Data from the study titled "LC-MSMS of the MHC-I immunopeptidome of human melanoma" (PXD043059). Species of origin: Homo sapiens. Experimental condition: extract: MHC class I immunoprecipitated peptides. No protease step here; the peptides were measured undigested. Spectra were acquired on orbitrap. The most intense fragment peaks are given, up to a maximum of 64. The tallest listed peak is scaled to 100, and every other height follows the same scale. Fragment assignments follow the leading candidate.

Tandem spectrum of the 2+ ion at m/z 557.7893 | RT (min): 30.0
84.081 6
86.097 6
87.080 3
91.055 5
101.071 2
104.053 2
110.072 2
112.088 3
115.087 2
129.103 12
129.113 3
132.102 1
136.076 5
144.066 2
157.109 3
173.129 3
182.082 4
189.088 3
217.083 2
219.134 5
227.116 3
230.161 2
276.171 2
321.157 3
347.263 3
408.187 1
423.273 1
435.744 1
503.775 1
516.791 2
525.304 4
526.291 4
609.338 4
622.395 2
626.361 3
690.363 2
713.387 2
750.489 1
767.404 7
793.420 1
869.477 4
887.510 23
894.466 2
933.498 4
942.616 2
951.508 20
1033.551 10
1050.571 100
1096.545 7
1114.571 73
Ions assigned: 182.08 is y1 +Y | 609.34 is y5 | 690.36 is b6 | 933.50 is b8 +SR | 321.16 is y2-NH3 | 408.19 is y3-NH3 | 793.42 is y7-CH4SO | 894.47 is y8-CH4SO | 626.36 is b6-CH4SO | 129.11 is a1 | 230.16 is a2 | 1114.57 is precursor | 86.10 is imm L/I | 104.05 is imm M | 112.09 is imm R-NH3 | 136.08 is imm Y
Best hit: RTM(ox)TAISRY (confidence 90%)
Modifications: oxidation on M3
Formula: C46H79N15O15S
Explained intensity: 32%
Protein's organism: Homo sapiens
Residues the ladder does not order: R1-T4, A5-I6, S7-R8